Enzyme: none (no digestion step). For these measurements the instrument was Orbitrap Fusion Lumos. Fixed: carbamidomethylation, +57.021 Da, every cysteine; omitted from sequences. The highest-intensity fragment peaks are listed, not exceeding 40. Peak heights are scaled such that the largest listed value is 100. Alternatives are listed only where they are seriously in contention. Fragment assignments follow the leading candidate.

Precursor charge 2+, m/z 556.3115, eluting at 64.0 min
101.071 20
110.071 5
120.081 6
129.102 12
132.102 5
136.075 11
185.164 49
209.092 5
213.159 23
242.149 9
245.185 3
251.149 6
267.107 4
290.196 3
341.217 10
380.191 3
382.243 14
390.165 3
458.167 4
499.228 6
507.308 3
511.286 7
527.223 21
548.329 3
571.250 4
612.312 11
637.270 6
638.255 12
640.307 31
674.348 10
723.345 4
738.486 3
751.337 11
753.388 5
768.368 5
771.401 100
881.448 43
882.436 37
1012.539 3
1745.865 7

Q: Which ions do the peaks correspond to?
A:
132.102 y1
245.185 y2
382.243 y3
511.286 y4
674.348 y5
771.401 y6
1012.539 y8
213.159 b2
341.217 b3
753.388 y6-H2O
881.448 y7-H2O
882.436 y7-NH3
185.164 a2
242.149 int(LQ)
251.149 int(HL)
267.107 int(EH)
380.191 int(EHL)
390.165 int(PYE)
527.223 int(PYEH)
640.307 int(PYEHL)
101.071 immonium Q
110.071 immonium H
136.075 immonium Y

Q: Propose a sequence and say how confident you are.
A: VLQPYEHLI (0.99)

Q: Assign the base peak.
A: m/z 771.401: y6, the last 6 residues (PYEHLI), charge 1+.